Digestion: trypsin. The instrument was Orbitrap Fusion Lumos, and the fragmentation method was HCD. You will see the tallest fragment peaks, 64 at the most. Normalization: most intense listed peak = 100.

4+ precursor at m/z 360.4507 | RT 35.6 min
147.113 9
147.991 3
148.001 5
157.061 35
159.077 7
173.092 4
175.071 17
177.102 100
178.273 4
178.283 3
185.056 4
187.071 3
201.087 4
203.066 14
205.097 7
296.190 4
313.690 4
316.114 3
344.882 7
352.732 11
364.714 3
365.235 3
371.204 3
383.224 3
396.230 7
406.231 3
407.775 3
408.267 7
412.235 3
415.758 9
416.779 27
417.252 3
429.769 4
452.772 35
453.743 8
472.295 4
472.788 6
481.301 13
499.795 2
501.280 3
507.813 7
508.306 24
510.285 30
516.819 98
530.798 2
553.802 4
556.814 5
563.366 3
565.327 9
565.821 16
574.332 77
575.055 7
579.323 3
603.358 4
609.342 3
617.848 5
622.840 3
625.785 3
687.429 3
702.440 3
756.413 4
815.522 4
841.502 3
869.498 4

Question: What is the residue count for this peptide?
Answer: 12 amino acid residues.

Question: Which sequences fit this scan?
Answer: GFSDAEIRRFIK
Chance of being right: 0.99

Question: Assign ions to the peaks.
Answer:
- 147.113: y1 +K
- 563.366: y4 +RFI
- 416.779: y6++ +IR
- 481.301: y7++ +E
- 516.819: y8++ +A
- 344.882: y8+++
- 574.332: y9++ +D
- 383.224: y9+++
- 617.848: y10++ +S
- 412.235: y10+++
- 205.097: b2 +GF
- 702.440: y5-NH3
- 815.522: y6-NH3
- 408.267: y6-NH3++
- 472.295: y7-H2O++
- 472.788: y7-NH3++
- 507.813: y8-H2O++
- 508.306: y8-NH3++
- 565.327: y9-H2O++
- 565.821: y9-NH3++
- 609.342: y10-NH3++
- 177.102: a2
- 159.077: int(DA-CO)
- 173.092: int(AE-CO)
- 175.071: int(SD-CO)
- 185.056: int(SD-H2O)
- 187.071: int(DA)
- 201.087: int(AE)
- 203.066: int(SD)
- 316.114: int(DAE)

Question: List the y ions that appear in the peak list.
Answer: y1, y4, y6, y7, y8, y9 and y10.